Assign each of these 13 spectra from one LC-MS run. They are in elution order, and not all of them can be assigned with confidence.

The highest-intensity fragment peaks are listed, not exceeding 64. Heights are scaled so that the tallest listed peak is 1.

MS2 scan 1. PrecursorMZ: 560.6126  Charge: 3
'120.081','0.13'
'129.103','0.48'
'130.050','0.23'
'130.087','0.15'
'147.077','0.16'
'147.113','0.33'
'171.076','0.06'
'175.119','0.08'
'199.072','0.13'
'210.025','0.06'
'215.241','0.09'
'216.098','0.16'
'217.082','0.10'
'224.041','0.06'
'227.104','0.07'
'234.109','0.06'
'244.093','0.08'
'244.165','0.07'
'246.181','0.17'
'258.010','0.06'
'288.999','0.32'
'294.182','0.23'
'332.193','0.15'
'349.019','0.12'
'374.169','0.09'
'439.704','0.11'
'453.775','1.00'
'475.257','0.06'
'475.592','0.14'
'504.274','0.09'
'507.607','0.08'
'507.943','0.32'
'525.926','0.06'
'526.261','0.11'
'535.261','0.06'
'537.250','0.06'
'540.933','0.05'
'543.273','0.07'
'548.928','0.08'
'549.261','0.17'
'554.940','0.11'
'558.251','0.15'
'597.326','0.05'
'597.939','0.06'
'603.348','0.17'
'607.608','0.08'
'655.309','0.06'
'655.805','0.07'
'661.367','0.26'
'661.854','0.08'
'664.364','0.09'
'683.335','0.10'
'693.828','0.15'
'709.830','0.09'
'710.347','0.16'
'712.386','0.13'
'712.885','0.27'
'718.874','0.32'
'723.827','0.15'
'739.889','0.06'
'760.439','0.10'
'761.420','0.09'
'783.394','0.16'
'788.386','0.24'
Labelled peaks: y1 = 147.113, y2 = 294.182, y9^2 = 597.326, y10^2 = 661.854, y11^2 = 718.874, y12^2 = 783.394, b2 = 244.093, b11^2 = 693.828, y1-H2O = 129.103, y1-NH3 = 130.087, a2 = 216.098, parent-NH3^3 = 554.940, Imm-F = 120.081
Peptide: NENEETKR(me)ELEFK, 0.55 or NENEETK(me)RELEFK, 0.40
From protein: Eukaryotic translation initiation factor 4C (EIF1, D7FLZ6); Neutral mass: 1678.816 Da

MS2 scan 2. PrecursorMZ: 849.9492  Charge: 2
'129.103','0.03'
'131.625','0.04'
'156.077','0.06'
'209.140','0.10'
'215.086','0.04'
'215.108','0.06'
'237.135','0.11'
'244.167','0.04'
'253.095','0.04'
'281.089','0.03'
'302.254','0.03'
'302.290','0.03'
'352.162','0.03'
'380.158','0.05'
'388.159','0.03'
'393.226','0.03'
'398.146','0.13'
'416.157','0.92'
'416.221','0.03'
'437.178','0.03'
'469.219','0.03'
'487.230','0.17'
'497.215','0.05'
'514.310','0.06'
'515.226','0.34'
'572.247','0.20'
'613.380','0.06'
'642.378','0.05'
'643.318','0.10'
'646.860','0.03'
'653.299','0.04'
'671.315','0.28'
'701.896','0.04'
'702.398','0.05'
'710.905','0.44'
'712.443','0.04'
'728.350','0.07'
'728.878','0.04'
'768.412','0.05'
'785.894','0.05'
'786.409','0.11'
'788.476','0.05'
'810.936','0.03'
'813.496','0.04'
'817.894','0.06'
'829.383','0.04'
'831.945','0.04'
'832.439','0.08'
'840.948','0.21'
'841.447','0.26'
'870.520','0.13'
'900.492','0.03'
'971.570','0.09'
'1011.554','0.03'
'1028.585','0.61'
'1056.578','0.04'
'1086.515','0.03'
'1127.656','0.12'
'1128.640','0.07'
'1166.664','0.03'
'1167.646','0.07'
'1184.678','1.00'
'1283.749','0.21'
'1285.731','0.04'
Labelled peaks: y2 = 244.167, y4 = 514.310, y5 = 613.380, y6 = 712.443, y7 = 813.496, y8 = 870.520, y9 = 971.570, y10 = 1028.585, y11 = 1127.656, y12 = 1184.678, y13 = 1283.749, y13^2 = 642.378, y14^2 = 710.905, y15^2 = 768.412, b3 = 416.157, b4 = 515.226, b5 = 572.247, b6 = 671.315, b8 = 829.383, b11 = 1086.515, y1-H2O = 129.103, y10-NH3 = 1011.554, y12-H2O = 1166.664, y12-NH3 = 1167.646, y14-H2O^2 = 701.896, y14-NH3^2 = 702.398, b3-H2O = 398.146, b4-H2O = 497.215, b6-H2O = 653.299, a3 = 388.159, a4 = 487.230, a6 = 643.318, parent-H2O^2 = 840.948, parent-NH3^2 = 841.447, internal-HV-CO = 209.140, internal-HV = 237.135, internal-DH = 253.095, internal-DHV = 352.162, internal-HVGV = 393.226
Peptide: YDHVGVGTGTVVNRPK, 0.99
Bonds covered: 13 of 15; From protein: Geranylgeranyl diphosphate reductase, chloroplastic (GGR, D7FRX5); Neutral mass: 1697.884 Da

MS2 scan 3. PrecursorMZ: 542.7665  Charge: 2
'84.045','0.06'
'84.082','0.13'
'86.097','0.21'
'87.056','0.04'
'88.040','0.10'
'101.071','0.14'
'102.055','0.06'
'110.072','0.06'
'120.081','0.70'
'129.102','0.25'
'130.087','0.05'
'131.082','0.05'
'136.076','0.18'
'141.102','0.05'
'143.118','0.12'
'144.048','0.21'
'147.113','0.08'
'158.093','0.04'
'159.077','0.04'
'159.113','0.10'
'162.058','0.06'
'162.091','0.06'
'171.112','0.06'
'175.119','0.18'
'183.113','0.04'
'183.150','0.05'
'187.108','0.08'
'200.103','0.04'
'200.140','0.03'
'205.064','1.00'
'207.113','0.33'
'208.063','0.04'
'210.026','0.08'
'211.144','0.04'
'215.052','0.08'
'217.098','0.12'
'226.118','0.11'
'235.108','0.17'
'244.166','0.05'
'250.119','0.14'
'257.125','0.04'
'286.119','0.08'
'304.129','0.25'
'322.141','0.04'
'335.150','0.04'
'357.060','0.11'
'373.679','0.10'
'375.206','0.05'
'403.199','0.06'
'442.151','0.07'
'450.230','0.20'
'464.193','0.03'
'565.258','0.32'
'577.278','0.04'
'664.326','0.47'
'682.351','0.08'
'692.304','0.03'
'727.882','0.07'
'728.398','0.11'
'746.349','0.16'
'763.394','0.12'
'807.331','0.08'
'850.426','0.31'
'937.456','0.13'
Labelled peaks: y1 = 175.119, y4 = 450.230, y5 = 565.258, y6 = 664.326, y7 = 763.394, y8 = 850.426, y9 = 937.456, b2 = 235.108, b3 = 322.141, y1-NH3 = 158.093, b2-H2O = 217.098, b3-H2O = 304.129, b4-H2O = 403.199, a2 = 207.113, internal-SV-CO = 159.113, internal-SV = 187.108, Imm-D = 88.040, Imm-F = 120.081
Peptide: FSSVVDSTSR, 0.99
Bonds covered: 7 of 9; From protein: Mannitol 1-phosphate dehydrogenase, partial (MPDH3, D7G793); Neutral mass: 1083.518 Da

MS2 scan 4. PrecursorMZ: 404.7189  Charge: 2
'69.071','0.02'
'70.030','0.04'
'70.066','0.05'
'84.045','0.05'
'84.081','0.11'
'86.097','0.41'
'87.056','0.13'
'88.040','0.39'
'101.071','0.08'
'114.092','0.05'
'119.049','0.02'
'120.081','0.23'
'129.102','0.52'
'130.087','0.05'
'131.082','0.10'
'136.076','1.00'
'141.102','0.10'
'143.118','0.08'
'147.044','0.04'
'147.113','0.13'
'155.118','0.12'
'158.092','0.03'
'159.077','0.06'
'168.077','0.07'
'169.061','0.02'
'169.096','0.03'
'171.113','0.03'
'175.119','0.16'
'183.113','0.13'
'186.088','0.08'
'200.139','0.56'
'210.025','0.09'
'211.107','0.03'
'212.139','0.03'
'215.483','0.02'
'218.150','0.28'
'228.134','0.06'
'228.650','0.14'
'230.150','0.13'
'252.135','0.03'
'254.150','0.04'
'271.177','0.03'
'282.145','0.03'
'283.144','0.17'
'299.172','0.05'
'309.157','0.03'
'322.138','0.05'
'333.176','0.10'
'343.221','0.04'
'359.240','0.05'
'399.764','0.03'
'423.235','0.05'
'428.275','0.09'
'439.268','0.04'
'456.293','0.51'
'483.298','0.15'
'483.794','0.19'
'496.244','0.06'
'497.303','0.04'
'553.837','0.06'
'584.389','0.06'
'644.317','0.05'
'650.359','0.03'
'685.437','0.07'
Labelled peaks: y1 = 175.119, y3 = 423.235, y5 = 650.359, b2 = 159.077, y1-NH3 = 158.092, a2 = 131.082, Imm-L/I = 86.097, Imm-N = 87.056, Imm-F = 120.081
Peptide: SANIFTR, 0.65 or LQGSFTR, 0.15
Neutral mass: 807.423 Da

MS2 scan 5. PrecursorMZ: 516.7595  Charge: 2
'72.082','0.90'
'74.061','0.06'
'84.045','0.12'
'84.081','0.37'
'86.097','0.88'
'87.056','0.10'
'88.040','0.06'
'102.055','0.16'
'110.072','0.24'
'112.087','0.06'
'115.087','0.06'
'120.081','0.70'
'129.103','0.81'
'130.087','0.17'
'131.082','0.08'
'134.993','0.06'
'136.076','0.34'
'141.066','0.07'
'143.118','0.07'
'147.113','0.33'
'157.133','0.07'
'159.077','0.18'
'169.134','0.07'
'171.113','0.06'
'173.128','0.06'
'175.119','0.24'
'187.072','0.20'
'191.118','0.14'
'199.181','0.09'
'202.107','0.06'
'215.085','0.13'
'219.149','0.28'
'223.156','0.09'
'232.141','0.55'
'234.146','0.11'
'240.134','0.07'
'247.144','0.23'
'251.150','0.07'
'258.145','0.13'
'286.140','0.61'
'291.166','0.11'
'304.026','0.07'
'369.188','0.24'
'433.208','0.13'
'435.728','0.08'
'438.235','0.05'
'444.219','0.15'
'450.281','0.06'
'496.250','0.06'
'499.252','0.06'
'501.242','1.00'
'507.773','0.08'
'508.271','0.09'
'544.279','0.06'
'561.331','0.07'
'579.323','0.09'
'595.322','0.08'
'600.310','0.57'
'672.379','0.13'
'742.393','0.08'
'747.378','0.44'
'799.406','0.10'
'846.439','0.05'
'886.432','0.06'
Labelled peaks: y1 = 175.119, y2 = 232.141, y4 = 444.219, y5 = 501.242, y6 = 600.310, y7 = 747.378, y8 = 846.439, b2 = 187.072, b3 = 286.140, b4 = 433.208, a2 = 159.077, a3 = 258.145, internal-VF-CO = 219.149, internal-VF = 247.144, Imm-V = 72.082, Imm-D = 88.040, Imm-R-NH3 = 112.087, Imm-F = 120.081
Peptide: ADVFVGPDGR, 0.99
Bonds covered: 7 of 9; From protein: RRM domain-containing protein (Esi_0055_0022, D7G466); Neutral mass: 1031.504 Da

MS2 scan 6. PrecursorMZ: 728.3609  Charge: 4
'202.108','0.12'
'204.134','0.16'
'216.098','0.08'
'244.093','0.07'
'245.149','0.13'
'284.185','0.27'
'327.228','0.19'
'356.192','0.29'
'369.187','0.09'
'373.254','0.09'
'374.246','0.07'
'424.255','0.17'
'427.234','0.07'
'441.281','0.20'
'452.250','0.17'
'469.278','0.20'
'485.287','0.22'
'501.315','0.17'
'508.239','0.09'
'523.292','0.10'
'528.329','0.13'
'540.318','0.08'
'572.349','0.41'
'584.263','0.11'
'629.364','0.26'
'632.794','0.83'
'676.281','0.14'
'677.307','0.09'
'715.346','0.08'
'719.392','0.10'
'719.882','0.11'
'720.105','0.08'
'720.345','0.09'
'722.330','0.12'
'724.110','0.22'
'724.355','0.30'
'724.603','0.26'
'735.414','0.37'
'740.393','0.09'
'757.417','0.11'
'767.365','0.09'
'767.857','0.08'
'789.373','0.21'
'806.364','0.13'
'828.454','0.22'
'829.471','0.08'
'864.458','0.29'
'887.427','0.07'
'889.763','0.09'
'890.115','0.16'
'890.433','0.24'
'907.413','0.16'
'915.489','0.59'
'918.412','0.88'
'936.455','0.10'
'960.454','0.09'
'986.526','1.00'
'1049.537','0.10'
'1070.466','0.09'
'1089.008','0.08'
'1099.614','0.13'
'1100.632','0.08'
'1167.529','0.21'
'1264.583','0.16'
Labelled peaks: y3 = 373.254, y4 = 501.315, y5 = 572.349, y6 = 735.414, y7 = 864.458, y9 = 1049.537, b2 = 244.093, b8^2 = 508.239, b12^2 = 767.365, b14-NH3^2 = 887.427, a2 = 216.098, parent-NH3^4 = 724.110, parent-NH3^4 isotope = 724.355, parent-NH3^4 2nd isotope = 724.603
Peptide: NENEETKR(me)ELEFKEAGQEYAQVVR, 0.50 or NENEETK(me)RELEFKEAGQEYAQVVR, 0.35
From protein: Eukaryotic translation initiation factor 4C (EIF1, D7FLZ6); Neutral mass: 2909.414 Da
Probably mixed in: LGANIASAQGPTGLGK (2+), giving y2 = 204.134, b4 = 356.192, b5 = 469.278, b6 = 540.318, y7 = 629.364, y8 = 757.417, y9 = 828.454, y10 = 915.489, y11 = 986.526, y12 = 1099.614

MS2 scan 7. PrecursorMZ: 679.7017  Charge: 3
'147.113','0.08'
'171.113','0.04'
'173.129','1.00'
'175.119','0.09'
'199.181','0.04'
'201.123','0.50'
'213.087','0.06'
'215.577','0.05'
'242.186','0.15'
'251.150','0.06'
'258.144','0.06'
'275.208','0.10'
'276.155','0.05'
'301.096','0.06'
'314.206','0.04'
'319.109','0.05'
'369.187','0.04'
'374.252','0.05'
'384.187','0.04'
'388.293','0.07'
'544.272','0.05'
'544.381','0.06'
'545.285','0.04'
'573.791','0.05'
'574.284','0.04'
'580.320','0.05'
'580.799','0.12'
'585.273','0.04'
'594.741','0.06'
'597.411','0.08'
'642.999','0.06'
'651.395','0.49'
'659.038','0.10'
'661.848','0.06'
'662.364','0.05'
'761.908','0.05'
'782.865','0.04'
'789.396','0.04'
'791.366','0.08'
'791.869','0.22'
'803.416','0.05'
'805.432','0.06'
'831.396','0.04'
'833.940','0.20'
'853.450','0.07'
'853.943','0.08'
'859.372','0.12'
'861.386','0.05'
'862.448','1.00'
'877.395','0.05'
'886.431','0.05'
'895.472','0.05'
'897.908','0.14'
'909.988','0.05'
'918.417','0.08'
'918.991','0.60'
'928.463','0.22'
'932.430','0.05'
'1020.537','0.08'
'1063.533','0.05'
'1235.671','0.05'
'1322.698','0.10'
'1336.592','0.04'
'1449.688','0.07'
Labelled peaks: y1 = 147.113, y2 = 275.208, y3 = 388.293, y5 = 544.381, y9 = 1020.537, y11 = 1235.671, y12 = 1322.698, y12^2 = 661.848, y14^2 = 761.908, y15^2 = 805.432, y16^2 = 833.940, y17^2 = 862.448, y18^2 = 918.991, b2 = 201.123, b3 = 314.206, y17-H2O^2 = 853.450, y17-NH3^2 = 853.943, y18-H2O^2 = 909.988, a2 = 173.129, internal-IG = 171.113, internal-LK = 242.186
Peptide: SLIGGSSLSSKDTMEGVLKK, 0.99
Bonds covered: 12 of 19; From protein: PsbP C-terminal domain-containing protein (Esi_0368_0002, D8LLI1); Neutral mass: 2036.083 Da

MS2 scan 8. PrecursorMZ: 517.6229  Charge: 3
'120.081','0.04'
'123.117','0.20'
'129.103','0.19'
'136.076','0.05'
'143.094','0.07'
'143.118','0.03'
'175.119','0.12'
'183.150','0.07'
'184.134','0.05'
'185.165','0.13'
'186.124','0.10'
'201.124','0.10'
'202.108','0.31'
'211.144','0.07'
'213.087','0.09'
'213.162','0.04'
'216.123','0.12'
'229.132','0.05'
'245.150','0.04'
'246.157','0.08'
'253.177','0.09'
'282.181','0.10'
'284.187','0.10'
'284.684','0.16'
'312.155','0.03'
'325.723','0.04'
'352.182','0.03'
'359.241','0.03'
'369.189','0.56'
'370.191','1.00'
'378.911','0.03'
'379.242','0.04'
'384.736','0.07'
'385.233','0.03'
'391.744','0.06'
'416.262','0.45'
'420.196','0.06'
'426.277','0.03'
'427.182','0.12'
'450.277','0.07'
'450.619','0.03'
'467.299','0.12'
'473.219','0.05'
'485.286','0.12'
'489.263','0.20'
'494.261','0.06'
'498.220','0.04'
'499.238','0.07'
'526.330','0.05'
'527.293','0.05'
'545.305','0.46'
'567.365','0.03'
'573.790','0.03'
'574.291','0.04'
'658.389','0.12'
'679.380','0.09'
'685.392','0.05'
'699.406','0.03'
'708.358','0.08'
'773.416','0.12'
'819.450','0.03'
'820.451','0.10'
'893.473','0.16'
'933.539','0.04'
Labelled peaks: y1 = 175.119, y2 = 246.157, y3 = 359.241, y4 = 416.262, y5 = 545.305, y6 = 658.389, y7 = 773.416, y9^2 = 494.261, b2 = 186.124, b5 = 467.299, b7 = 679.380, b9 = 893.473, y2-NH3 = 229.132, y5-H2O = 527.293, internal-PLA = 282.181, internal-PDV = 312.155, internal-PDVD = 427.182
Peptide: GKPLAPDVDIEGIAR, 0.99
Bonds covered: 11 of 14; From protein: FtsH protease (FTSH, D8LBE1); Neutral mass: 1549.847 Da

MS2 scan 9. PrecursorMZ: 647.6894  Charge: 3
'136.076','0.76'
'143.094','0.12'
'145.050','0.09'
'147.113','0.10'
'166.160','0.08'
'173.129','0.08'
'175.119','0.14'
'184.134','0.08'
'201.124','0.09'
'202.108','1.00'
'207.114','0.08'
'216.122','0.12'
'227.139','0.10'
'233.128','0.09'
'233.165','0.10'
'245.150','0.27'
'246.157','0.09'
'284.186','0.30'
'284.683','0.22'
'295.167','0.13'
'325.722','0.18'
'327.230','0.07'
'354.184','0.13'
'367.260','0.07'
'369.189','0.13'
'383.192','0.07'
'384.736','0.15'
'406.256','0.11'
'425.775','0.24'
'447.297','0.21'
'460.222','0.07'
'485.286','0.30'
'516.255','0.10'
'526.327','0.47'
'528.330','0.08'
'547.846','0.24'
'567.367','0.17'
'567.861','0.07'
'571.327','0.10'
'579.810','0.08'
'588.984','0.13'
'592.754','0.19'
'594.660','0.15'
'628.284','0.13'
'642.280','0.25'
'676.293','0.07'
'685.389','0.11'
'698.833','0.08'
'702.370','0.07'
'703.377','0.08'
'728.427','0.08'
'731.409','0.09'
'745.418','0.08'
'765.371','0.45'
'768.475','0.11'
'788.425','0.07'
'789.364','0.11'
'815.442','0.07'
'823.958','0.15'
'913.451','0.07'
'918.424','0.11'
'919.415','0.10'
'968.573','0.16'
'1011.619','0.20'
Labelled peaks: y2 = 295.167, b6 = 745.418, b12^2 = 731.409, b13^2 = 788.425, b14^2 = 823.958, b14-NH3^2 = 815.442, Imm-Y = 136.076
Peptide: KLM(ox)KLDQAFEKLNAYL, 0.90
Bonds covered: 4 of 15; From protein: Uncharacterized protein (Esi_0176_0063, D8LGT3); Neutral mass: 1940.046 Da

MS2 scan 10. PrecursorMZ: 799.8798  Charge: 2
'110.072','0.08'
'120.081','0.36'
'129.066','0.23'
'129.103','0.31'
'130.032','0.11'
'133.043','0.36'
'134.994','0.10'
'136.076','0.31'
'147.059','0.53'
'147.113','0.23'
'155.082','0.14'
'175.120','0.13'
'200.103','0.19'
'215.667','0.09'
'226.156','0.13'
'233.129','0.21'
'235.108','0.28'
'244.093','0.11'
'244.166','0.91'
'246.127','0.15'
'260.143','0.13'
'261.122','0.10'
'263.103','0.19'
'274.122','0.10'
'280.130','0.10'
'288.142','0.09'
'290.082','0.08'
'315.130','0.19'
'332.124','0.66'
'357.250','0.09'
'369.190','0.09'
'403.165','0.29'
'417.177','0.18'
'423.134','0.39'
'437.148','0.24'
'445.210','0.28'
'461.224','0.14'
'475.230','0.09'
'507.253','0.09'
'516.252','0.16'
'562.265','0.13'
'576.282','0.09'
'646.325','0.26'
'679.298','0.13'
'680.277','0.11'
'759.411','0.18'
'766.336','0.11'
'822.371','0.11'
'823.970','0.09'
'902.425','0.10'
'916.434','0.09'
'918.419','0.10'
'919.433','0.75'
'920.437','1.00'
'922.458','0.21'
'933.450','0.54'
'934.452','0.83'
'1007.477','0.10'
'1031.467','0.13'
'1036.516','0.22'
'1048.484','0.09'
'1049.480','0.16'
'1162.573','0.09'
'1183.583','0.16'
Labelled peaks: y1 = 147.113, y2 = 244.166, y3 = 357.250, y5 = 646.325, y6 = 759.411, y8 = 1036.516, y9 = 1183.583, b2 = 129.066, b3 = 200.103, b4 = 315.130, y1-H2O = 129.103, y2-H2O = 226.156, internal-GAD = 244.093, internal-IC(cam)E = 403.165, internal-IC(cam)EI = 516.252, Imm-F = 120.081, Imm-C(cam) = 133.043, Imm-Y = 136.076
Peptide: AGADTFNYIC(cam)EIPK, 0.99
Bonds covered: 10 of 13; From protein: inorganic diphosphatase (IPY, D7FKG7); Neutral mass: 1597.745 Da

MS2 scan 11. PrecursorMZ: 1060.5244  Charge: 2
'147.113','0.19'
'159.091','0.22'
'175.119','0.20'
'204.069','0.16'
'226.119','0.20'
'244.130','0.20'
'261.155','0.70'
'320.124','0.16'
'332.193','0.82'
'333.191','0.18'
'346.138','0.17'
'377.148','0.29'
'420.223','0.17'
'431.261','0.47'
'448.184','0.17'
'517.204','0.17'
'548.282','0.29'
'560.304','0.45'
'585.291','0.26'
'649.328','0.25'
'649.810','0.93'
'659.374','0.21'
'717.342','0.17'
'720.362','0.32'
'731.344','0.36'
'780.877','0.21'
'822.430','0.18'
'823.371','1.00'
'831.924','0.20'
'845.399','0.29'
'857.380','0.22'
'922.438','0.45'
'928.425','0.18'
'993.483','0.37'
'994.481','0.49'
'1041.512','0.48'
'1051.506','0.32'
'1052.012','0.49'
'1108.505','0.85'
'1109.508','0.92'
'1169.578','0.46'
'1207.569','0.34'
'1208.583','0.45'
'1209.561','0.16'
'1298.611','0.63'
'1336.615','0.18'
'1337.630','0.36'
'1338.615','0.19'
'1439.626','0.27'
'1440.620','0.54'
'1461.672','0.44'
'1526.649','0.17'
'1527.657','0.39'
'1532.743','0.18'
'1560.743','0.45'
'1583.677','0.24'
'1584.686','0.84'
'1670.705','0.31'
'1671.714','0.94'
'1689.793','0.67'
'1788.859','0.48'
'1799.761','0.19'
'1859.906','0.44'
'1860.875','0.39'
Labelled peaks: y1 = 147.113, y2 = 261.155, y3 = 332.193, y4 = 431.261, y5 = 560.304, y6 = 659.374, y7 = 822.430, y15^2 = 831.924, b8 = 857.380, b9 = 928.425, b10 = 1041.512, b11 = 1169.578, b11^2 = 585.291, b12 = 1298.611, b12^2 = 649.810, b13 = 1461.672, b13^2 = 731.344, b14 = 1560.743, b14^2 = 780.877, b15 = 1689.793, b15^2 = 845.399, b16 = 1788.859, b17 = 1859.906, y2-NH3 = 244.130, a14 = 1532.743, parent-H2O^2 = 1051.506, parent-NH3^2 = 1052.012, Imm-W = 159.091
Peptide: AAWEAGRDALQEYVEVANK, 0.99
Bonds covered: 12 of 18; From protein: Uncharacterized protein (Esi_0037_0130, D8LLR8); Neutral mass: 2119.034 Da

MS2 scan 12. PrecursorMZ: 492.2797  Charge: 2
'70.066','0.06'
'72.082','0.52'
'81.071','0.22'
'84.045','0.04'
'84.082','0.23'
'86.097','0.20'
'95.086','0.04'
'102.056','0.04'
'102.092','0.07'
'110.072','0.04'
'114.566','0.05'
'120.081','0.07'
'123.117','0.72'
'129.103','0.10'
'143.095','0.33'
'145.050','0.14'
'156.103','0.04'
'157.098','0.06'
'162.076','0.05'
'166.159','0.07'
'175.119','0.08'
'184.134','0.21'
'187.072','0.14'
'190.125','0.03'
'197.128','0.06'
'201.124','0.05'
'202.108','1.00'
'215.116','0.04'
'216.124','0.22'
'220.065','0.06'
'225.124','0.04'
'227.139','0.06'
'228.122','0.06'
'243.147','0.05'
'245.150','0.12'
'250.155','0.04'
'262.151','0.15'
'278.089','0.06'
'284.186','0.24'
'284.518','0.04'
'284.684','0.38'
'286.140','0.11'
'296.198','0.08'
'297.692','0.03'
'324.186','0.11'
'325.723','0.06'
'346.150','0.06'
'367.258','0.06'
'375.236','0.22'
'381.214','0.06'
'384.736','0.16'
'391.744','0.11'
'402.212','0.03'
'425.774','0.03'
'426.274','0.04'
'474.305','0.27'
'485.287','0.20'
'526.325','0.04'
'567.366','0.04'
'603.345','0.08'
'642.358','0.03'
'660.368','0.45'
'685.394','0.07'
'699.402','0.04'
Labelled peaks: y1 = 175.119, y2 = 262.151, y3 = 375.236, y4 = 474.305, y5 = 603.345, y6 = 660.368, b2 = 225.124, b4 = 381.214, y6-H2O = 642.358, a1 = 84.045, a2 = 197.128, a3 = 296.198, internal-VGE = 286.140, Imm-V = 72.082, Imm-L/I = 86.097, Imm-E = 102.056
Peptide: (pyro)-QLVGEVISR, 0.99
Bonds covered: 7 of 8; From protein: nucleoside-diphosphate kinase (Esi_0101_0041, D7FGR6); Neutral mass: 982.545 Da

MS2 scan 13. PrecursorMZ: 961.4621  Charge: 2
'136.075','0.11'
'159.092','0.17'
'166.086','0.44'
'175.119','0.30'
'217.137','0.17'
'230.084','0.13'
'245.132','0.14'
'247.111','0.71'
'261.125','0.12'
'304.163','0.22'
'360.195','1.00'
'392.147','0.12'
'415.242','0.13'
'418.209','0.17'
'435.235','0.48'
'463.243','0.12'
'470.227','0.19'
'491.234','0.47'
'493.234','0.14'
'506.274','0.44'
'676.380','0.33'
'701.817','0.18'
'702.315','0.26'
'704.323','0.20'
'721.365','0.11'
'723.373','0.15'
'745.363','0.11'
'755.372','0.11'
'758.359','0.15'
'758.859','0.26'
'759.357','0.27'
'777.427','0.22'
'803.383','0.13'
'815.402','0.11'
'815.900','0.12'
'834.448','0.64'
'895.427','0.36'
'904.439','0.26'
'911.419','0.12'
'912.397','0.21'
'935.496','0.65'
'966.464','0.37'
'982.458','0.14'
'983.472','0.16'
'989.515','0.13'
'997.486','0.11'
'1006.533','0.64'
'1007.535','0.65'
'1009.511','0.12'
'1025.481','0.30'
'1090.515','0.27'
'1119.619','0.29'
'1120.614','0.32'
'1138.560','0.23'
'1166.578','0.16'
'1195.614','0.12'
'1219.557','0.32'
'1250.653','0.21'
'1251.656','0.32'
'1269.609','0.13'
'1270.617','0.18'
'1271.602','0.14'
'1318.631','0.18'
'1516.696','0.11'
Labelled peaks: y1 = 175.119, y2 = 304.163, y6 = 704.323, y8 = 904.439, y9 = 1090.515, y10 = 1219.557, y11 = 1318.631, Imm-W = 159.092
Peptide: VIDEFVEWTVGEVDER, 0.90
Bonds covered: 7 of 15; From protein: Uncharacterized protein (Esi_0083_0067, D7G7I4); Neutral mass: 1920.910 Da
Probably mixed in: VM(ox)LMPEDKPETDLIMIATGTGIAPYR (3+), giving b2 = 247.111, b3 = 360.195, y3 = 435.235, b4 = 491.234, y4 = 506.274, y6 = 676.380, y7 = 777.427, y8 = 834.448, y9 = 935.496, y10 = 1006.533, y11 = 1119.619, y12 = 1250.653

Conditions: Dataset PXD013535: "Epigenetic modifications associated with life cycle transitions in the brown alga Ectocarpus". The origin of the sample is Ectocarpus siliculosus. The sample: strain: Ec32; material: histones from isolated nuclei; extract: acid-extracted histones, SDS-PAGE gel band, protease digest. The protease used was trypsin. Instrument used: Q Exactive HF-X. Fragmentation used: HCD.